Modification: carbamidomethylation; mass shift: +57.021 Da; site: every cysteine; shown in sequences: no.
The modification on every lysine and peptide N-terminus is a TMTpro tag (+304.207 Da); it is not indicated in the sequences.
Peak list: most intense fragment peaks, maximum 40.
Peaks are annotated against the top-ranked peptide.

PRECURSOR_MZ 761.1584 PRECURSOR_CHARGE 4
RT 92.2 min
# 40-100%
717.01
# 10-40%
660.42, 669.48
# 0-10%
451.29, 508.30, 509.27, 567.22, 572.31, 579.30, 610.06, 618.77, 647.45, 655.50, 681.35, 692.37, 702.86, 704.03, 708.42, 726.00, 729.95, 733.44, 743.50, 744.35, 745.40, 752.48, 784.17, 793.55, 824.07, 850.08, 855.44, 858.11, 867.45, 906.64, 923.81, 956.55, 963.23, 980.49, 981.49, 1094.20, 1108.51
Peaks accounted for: 508.30: y4 | 579.30: y5 +A | 692.37: y6 +L | 855.44: y7 +Y | 963.23: b11(2+) | 1094.20: b13(2+) +DM[+15.9949] | 509.27: y4 isotope
First choice: MLDEMKDNLLLDM[+15.9949]YLAPHVR - fair or MLDEM[+15.9949]KDNLLLDMYLAPHVR - speculative or M[+15.9949]LDEMKDNLLLDMYLAPHVR - speculative
Protein match: COP9 signalosome complex subunit 1 (GPS1, Q13098) | Organism: Homo sapiens

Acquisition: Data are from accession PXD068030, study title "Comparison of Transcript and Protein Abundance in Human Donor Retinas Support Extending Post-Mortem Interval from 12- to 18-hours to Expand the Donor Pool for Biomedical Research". Sample species: Homo sapiens. Experimental condition: material: retina (macular punch inferior to fovea); mixed in multiplex: post-mortem interval 12 h and 18 h, 7 donors; fraction: high pH fraction 31% acetonitrile. Cleaved with trypsin. Acquisition details: instrument Orbitrap Eclipse, fragmentation CID. Fragments were measured at unit resolution, so match them within 0.5 m/z.